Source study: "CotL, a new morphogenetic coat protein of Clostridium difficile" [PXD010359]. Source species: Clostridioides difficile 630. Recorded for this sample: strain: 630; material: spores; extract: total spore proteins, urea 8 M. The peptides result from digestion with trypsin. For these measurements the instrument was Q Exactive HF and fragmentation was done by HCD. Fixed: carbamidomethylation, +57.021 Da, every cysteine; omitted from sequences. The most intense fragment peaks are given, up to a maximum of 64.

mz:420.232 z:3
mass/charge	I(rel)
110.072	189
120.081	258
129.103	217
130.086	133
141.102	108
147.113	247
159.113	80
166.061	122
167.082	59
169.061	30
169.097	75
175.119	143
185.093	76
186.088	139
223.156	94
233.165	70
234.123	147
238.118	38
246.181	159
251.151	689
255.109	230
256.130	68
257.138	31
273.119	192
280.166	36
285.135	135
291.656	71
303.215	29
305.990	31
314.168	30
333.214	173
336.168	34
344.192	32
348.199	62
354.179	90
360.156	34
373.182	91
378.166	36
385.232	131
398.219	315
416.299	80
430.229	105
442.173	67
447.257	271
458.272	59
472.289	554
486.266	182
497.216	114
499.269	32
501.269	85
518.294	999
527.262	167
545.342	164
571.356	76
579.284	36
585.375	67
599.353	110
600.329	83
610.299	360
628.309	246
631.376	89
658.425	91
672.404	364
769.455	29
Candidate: LHFETIANSVK
ID confidence: 99%
Competing matches: -
Mods: none
Monoisotopic mass: 1257.6717 Da
Backbone bonds with an ion: 9 of 10
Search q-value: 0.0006
Taxon: Clostridioides difficile
Stretches of unproven order: L1-H2
Explained peaks:
immonium H	110.07
immonium F	120.08
y1-H2O	129.10
y1-NH3	130.09
y1	147.11
AN internal	186.09
a2	223.16
y2	246.18
b2	251.15
ANS-H2O internal	255.11
HF-CO internal	257.14
ANS internal	273.12
HF internal	285.14
y3	333.21
FET-H2O internal	360.16
FET internal	378.17
b3	398.22
y4-NH3	430.23
y4	447.26
a4	499.27
y5-NH3	501.27
y5	518.29
b4	527.26
b5-H2O	610.30
b5	628.31
y6	631.38
Probably co-isolated: APSIPSLR/2 at m/z 420.75, with b2 169.10, y1 175.12, b3 256.13, y4 472.29, y5 585.38, y6 672.40, y7 769.46